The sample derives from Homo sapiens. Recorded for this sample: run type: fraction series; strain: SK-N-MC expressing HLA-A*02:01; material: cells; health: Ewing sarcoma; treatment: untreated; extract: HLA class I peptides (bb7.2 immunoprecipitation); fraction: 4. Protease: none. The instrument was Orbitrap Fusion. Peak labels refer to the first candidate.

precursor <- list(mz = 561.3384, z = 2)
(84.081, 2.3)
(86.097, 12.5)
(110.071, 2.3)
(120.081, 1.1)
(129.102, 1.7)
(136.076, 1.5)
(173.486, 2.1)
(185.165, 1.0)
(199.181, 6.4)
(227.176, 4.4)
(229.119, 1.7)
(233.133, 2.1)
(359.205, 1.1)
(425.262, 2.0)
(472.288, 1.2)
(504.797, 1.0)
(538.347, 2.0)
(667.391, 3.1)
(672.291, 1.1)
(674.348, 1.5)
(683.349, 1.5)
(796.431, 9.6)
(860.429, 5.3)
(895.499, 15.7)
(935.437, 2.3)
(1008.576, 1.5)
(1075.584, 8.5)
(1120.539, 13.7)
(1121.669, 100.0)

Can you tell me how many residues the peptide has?
It contains 9 residues.

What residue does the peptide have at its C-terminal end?
The residue is leucine or isoleucine (L/I).

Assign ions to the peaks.
y3 (425.262) | y4 (538.347) | y5 (667.391) | y6 (796.431) | y7 (895.499) | y8 (1008.576) | y8++ (504.797) | b2 (227.176) | a2 (199.181) | precursor (1121.669) | L/I immonium (86.097) | H immonium (110.071)

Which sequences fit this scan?
1) LLVEEIHRL (very strong, 99%)

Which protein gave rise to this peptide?
Costars family protein ABRACL (ABRACL, Q9P1F3), residues 9 to 17.

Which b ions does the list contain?
b2.

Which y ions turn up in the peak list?
y3, y4, y5, y6, y7 and y8.